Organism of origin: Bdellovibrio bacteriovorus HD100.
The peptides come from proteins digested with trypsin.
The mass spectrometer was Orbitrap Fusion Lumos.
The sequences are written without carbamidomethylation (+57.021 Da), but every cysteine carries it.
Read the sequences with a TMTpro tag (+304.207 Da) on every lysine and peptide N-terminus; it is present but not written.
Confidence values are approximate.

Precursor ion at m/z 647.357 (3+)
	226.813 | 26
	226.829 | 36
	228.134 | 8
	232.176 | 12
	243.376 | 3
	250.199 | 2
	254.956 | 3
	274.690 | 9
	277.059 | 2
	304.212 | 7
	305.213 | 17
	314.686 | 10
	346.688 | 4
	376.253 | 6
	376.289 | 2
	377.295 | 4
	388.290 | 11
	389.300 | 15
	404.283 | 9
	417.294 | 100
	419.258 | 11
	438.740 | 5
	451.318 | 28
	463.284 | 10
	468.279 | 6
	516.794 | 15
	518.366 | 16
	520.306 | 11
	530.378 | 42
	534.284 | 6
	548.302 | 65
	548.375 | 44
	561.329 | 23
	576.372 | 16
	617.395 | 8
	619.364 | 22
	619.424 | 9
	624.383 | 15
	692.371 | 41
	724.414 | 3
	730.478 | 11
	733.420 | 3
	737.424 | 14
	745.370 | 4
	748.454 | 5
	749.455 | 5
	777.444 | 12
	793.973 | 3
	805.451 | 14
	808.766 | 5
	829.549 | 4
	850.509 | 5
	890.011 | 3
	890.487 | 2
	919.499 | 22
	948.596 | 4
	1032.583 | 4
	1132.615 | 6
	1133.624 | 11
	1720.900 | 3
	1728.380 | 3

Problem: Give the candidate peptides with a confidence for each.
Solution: AQGMINLMDNPK
Match confidence: 99%

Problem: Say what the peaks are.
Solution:
451.318 y1
548.375 y2
274.690 y2++
777.444 y4
376.253 b1
561.329 b3
692.371 b4
805.451 b5
919.499 b6
1032.583 b7
890.487 y5-H2O
305.213 whole tag